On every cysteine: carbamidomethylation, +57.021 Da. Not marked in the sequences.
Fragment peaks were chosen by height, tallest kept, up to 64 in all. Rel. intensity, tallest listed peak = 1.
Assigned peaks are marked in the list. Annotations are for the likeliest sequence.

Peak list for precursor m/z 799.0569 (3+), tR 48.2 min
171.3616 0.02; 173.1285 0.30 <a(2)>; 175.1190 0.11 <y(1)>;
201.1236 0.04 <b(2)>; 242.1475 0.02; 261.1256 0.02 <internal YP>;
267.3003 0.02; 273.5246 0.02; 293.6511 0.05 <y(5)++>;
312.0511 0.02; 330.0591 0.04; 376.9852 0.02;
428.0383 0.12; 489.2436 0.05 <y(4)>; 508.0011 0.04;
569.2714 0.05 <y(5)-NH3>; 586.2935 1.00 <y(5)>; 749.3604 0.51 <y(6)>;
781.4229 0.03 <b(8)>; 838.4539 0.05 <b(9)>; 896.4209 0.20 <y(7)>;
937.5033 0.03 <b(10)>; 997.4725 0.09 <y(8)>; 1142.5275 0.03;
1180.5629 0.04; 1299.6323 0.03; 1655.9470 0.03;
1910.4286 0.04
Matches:
1. SIGATTHIGVTASSDTFYPGQER (prob. 0.90)
Modified residues: none
Molecular formula: C103H159N29O37
Calculated monoisotopic mass: 2394.1452 Da
Error: +1.5 ppm
Explained intensity: 84%
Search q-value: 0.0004
Residues whose order the peaks leave open: S1-I2, G3-I8, T11-D15, G20-E22

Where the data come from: The protease used was trypsin.